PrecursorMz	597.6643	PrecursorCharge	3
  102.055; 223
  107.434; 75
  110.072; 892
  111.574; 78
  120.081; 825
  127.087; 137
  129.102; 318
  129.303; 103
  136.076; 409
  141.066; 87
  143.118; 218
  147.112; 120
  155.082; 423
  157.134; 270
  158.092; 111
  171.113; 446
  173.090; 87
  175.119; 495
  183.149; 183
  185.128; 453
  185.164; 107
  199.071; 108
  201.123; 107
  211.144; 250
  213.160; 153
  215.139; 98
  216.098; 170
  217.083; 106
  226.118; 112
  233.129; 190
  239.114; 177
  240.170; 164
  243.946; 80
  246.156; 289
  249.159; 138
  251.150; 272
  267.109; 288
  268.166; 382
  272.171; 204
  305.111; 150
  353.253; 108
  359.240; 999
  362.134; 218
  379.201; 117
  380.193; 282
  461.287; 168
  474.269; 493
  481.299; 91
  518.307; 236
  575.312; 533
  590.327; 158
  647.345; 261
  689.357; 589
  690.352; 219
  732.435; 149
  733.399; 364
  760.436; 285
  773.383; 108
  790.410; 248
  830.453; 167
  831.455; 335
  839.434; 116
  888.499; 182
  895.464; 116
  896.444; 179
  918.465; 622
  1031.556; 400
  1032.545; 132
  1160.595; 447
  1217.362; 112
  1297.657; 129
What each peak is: 175.12: y1 +R | 246.16: y2 +A | 359.24: y3 +L | 474.27: y4 +D | 575.31: y5 +T | 689.36: y6 +N | 790.41: y7 +T | 918.47: y9 +GA | 1031.56: y10 +L | 1160.60: y11 +E | 1297.66: y12 +H | 171.11: b2 +IG | 268.17: b3 +P | 760.44: b7 | 158.09: y1-NH3 | 773.38: y7-NH3 | 830.45: y16-H2O²⁺ | 143.12: a2 | 240.17: a3 | 127.09: internal GP-CO | 155.08: internal GP | 157.13: internal LA-CO | 173.09: internal AT | 183.15: internal PL-CO | 185.13: internal LA | 199.07: internal TD-H2O | 211.14: internal PL | 216.10: internal TN | 217.08: internal TD | 239.11: internal HE-CO | 251.15: internal LH | 267.11: internal HE | 380.19: internal LHE | 461.29: internal PLLH | 590.33: internal PLLHE | 102.06: imm E | 110.07: imm H
Ranking: {"IGPLLHELGATNTDLAR": "high, 99%"}
Modified residues: none
Chemical formula: C78H131N23O25
Cleavages seen: 13 of 16
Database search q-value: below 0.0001
Source protein: NAD(+) hydrolase ThsA (BB0483, A0A0H3LPW0)
Position in protein: 449-465
Taxon: Bordetella bronchiseptica
Neutral mass: 1789.971 Da
Stretches of unproven order: I1-G2, G9-A10

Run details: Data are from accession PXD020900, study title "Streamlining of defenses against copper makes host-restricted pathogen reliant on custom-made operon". Derived from Bordetella bronchiseptica. Recorded for this sample: material: cells; medium: Stainer-Scholte medium. Proteins were proteolysed with trypsin. Acquired on Q Exactive.